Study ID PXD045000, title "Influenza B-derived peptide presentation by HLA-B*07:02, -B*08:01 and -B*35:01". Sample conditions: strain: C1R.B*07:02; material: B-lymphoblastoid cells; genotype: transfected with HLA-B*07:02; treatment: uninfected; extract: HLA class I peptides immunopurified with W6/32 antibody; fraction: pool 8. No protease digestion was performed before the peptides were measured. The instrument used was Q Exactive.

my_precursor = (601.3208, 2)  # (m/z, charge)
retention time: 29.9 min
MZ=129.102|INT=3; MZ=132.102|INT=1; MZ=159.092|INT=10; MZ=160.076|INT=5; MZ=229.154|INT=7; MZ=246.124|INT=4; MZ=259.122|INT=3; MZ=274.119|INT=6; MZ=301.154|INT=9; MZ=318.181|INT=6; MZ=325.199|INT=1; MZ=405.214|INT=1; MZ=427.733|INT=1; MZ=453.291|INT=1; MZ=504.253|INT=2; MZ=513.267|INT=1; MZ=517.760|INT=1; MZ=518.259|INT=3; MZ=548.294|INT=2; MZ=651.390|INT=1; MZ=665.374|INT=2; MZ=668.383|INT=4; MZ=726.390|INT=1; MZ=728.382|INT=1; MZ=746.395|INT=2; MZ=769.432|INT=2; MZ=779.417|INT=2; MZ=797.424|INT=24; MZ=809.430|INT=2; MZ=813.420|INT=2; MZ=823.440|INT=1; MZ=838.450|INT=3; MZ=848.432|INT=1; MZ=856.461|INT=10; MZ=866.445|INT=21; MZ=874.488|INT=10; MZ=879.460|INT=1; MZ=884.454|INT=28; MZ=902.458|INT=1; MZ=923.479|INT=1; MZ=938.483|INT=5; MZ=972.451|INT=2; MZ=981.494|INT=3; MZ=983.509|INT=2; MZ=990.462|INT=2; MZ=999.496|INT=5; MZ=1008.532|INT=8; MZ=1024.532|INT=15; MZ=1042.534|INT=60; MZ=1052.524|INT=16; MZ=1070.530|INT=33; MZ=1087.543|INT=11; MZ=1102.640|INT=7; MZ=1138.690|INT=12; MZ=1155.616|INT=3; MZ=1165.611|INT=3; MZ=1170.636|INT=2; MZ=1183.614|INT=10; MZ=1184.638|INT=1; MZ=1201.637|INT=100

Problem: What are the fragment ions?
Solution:
1201.637 → precursor
1042.534 → a10
1070.530 → b10
884.454 → b9
797.424 → b8
866.445 → b9-H2O
1052.524 → b10-H2O
159.092 → immonium W
856.461 → a9
318.181 → y2
668.383 → b7
769.432 → a8
779.417 → b8-H2O
325.199 → b3
132.102 → y1
453.291 → b4
405.214 → y3

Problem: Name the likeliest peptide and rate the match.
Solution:
- APRKSGAESWL (99%)

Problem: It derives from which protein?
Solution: Protein ecdysoneless homolog (ECD, O95905), residues 150 to 160.

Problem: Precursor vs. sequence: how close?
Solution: Error +1.6 ppm vs. calculated m/z 601.3198.

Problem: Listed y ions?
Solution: y1, y2 and y3.